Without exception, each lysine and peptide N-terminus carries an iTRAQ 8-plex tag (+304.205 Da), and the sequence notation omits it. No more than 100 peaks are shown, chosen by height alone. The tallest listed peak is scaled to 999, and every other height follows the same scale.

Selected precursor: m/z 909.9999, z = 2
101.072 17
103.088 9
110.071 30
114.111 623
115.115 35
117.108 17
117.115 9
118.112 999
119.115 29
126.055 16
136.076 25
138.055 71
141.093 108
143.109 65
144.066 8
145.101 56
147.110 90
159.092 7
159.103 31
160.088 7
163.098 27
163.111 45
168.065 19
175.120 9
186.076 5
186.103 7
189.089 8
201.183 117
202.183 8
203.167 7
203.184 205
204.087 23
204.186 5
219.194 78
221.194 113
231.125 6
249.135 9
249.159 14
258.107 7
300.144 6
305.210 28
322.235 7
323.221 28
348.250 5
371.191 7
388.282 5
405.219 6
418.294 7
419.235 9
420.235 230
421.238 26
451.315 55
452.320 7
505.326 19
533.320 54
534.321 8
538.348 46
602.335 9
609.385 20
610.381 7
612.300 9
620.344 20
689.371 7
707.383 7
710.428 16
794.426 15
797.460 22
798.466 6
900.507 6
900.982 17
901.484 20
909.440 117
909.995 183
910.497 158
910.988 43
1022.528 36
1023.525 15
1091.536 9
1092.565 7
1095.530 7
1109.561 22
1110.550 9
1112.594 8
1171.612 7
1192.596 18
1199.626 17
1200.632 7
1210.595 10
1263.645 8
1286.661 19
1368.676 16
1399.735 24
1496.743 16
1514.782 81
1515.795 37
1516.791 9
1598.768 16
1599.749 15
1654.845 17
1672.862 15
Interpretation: DLSSSDLSTASK
Certainty: 99%
Mods: only the fixed ones
Calculated monoisotopic mass: 1817.9832 Da
Error: +1.1 ppm
Intensity explained: 62%
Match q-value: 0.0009
Measured neutral mass: 1817.985 Da
Stretches of unproven order: D6-L7
Explained peaks: 118.112 is tag reporter | 114.111 is tag reporter | 420.235 is b(1) | 909.995 is prec 2+ | 910.497 is prec 2+ 13C | 451.315 is y(1) | 533.320 is b(2) | 538.348 is y(2) | 1022.528 is b(7) | 115.115 is tag reporter | 119.115 is tag reporter | 305.210 is cleaved tag | 421.238 is b(1) 13C | 1399.735 is y(11) | 1109.561 is b(8) | 797.460 is y(5) | 901.484 is prec-NH3 2+ | 620.344 is b(3) | 609.385 is y(3) | 505.326 is a(2) | 1286.661 is y(10) | 1192.596 is b(9)-H2O | 117.108 is tag reporter | 900.982 is prec-H2O 2+ | 1199.626 is y(9) | 710.428 is y(4) | 1368.676 is b(11) | 794.426 is b(5) | 1023.525 is b(7) 13C | 1210.595 is b(9) | 117.115 is tag reporter | 1091.536 is b(8)-H2O | 602.335 is b(3)-H2O | 534.321 is b(2) 13C | 1112.594 is y(8) | 1263.645 is b(10)-H2O | 707.383 is b(4) | 689.371 is b(4)-H2O | 452.320 is y(1) 13C | 1200.632 is y(9) 13C | 798.466 is y(5) 13C

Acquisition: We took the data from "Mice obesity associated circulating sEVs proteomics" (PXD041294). The sample: organism: Mus musculus; strain: C57BL/6; material: circulating small extracellular vesicles from blood; extract: ultracentrifugation-purified small extracellular vesicles, tryptic peptides; diet: control diet and high fat diet samples mixed (iTRAQ). Enzyme: trypsin. The peptides were measured on Q Exactive.